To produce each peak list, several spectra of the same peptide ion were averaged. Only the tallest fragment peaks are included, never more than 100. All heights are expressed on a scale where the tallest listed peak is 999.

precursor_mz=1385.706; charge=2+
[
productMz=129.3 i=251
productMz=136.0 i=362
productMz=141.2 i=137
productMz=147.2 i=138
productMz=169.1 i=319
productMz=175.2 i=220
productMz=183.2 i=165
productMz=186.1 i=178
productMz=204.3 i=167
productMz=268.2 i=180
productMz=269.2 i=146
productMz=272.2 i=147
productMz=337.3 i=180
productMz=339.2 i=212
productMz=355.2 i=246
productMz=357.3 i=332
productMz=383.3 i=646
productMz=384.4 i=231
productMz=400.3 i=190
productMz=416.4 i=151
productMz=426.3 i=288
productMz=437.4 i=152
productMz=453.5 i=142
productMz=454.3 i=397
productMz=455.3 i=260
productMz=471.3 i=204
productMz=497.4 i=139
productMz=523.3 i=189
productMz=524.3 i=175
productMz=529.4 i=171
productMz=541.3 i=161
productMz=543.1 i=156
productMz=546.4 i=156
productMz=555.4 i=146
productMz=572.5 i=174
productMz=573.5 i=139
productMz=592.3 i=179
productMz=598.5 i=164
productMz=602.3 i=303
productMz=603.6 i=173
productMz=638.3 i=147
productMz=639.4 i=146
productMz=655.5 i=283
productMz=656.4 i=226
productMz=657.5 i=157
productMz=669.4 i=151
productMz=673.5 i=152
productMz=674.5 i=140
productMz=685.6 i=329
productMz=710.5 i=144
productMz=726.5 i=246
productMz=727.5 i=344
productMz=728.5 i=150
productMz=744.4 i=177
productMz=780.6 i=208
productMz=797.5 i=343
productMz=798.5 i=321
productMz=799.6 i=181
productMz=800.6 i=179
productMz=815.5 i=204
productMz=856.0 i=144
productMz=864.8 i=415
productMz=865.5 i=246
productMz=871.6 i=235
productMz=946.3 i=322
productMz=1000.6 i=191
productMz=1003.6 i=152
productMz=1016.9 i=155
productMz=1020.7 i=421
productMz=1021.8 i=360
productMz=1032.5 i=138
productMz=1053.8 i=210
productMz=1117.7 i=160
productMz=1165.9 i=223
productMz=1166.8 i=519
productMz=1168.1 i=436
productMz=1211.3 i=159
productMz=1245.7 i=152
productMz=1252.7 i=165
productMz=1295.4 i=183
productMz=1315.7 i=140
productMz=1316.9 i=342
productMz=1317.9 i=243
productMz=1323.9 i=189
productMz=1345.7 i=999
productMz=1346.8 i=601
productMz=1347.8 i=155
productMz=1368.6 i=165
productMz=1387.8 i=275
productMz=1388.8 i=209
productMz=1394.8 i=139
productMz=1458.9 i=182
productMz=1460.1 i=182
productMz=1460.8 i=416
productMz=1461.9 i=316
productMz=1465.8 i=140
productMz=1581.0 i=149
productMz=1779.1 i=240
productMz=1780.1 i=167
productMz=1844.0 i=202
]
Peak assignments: 147.2 [y(1)]; 169.1 [b(2)-NH3]; 186.1 [b(2)]; 339.2 [y(3)-H2O]; 357.3 [y(3)]; 383.3 [b(4)-NH3]; 384.4 [b(4)-NH3+i]; 400.3 [b(4)]; 453.5 [b(5)-H2O or y(4)-H2O]; 454.3 [b(5)-NH3]; 471.3 [b(5) or y(4)]; 541.3 [b(6)-NH3]; 555.4 [y(5)-NH3]; 572.5 [y(5)]; 655.5 [b(7)-H2O]; 673.5 [b(7)]; 685.6 [y(6)]; 726.5 [b(8)-H2O]; 727.5 [b(8)-NH3]; 728.5 [b(8)-NH3+i]; 744.4 [b(8)]; 797.5 [b(9)-H2O]; 815.5 [b(9)]; 871.6 [y(8)]; 1117.7 [y(10)]; 1245.7 [y(11)]; 1316.9 [y(12)]; 1317.9 [y(12)+i]; 1387.8 [y(13)]; 1388.8 [y(13)+i]; 1458.9 [y(14)]; 1460.1 [y(14)+i]
Sequence: QGTLASDAALAQNAAAAQM[Oxidation]VADLTNPIK, 99%
Modified residues: oxidation on M19
Chemical formula: C116H196N34O42S

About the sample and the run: Sample from Zea mays. Frag. method: HCD. Expect fragment mass errors of up to 0.5 m/z.